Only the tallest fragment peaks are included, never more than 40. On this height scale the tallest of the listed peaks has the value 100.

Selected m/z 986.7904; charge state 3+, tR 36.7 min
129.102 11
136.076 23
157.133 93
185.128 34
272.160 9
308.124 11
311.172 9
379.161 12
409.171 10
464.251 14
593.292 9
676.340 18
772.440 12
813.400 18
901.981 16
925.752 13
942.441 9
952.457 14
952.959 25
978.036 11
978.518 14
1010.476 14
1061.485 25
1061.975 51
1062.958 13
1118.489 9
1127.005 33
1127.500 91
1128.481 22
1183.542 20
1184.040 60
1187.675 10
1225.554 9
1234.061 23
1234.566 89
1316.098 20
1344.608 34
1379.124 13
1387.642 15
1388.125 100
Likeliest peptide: AISGYTLMCDYSERANQLEHGGQWTK (confidence 90%)
Theoretical neutral mass: 2957.3436 Da
Error: +1.9 ppm
Peak assignments: 676.340 -> y6; 813.400 -> y7 +H; 942.441 -> y8 +E; 952.457 -> y16^2+; 1061.485 -> y18^2+ +CD; 1127.005 -> y19^2+ +M; 1183.542 -> y20^2+ +L; 1234.061 -> y21^2+ +T; 185.128 -> b2 +AI; 272.160 -> b3 +S; 593.292 -> b6 +GYT; 129.102 -> y1-18; 1118.489 -> y19-17^2+; 1225.554 -> y21-17^2+; 311.172 -> b4-18; 157.133 -> a2; 308.124 -> internal SGY; 409.171 -> internal SGYT; 136.076 -> immonium Y; 952.959 -> y16^2+ M+1

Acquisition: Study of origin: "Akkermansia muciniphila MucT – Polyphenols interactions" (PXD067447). Organism of origin: Akkermansia muciniphila ATCC BAA-835. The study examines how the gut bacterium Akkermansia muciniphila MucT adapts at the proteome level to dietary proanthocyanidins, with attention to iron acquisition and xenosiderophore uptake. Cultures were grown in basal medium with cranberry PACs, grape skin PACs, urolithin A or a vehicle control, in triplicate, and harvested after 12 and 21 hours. Experimental condition: strain: MucT (ATCC BAA-835); material: cells; medium: basal medium; treatment: vehicle control; time: 21 h. The proteins underwent trypsin digestion. Note that the data were acquired on Orbitrap Exploris 480 with HCD fragmentation.